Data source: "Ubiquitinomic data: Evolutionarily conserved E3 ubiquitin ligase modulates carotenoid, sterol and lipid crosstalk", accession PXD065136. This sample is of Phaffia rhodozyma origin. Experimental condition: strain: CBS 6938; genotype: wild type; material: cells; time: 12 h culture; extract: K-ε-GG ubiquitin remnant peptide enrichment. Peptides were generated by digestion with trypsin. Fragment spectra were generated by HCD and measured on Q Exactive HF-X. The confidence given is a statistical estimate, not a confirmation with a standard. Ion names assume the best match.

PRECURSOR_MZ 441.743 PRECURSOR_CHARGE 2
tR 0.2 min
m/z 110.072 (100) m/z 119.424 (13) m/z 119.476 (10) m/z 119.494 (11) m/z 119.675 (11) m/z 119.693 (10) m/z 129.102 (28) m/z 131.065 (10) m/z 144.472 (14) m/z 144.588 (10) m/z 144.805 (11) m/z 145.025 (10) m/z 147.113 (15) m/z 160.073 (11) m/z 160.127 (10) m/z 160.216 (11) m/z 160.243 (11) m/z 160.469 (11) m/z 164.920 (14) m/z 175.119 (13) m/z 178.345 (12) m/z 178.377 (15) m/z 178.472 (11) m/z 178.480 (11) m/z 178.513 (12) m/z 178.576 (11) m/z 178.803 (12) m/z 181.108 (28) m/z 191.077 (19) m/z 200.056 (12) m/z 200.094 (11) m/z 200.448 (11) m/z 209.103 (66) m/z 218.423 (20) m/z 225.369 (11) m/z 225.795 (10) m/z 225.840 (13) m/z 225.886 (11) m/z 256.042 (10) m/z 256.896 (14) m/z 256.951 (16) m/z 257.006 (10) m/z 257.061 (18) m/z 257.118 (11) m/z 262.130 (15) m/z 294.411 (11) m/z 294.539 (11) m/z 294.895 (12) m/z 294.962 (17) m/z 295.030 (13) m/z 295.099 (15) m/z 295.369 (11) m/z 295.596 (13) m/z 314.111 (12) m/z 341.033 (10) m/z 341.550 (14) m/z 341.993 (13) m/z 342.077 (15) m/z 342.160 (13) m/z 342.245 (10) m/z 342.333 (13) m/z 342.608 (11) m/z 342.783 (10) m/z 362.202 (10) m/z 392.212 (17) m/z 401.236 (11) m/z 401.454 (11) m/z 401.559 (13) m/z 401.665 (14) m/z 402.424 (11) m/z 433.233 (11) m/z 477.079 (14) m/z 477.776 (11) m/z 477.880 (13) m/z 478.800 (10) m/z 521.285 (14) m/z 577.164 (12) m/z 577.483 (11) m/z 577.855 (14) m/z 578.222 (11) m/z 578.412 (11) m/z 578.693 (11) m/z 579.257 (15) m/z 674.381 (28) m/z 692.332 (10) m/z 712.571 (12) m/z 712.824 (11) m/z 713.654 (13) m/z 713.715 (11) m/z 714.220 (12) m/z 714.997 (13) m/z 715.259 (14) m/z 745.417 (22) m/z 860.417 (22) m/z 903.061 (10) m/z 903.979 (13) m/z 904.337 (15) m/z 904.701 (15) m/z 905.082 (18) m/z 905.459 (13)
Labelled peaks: 147.113 is y1+ | 362.202 is y3+ | 674.381 is y6+ | 745.417 is y7+ | 209.103 is b2+ | 521.285 is b5+ | 129.102 is y1-H2O+ | 262.130 is b3-H2O+ | 181.108 is a2+ | 433.233 is precursor-NH3++ | 110.072 is immonium H
Sequence: HAAIQNTK 0.30
Neutral mass: 881.471 Da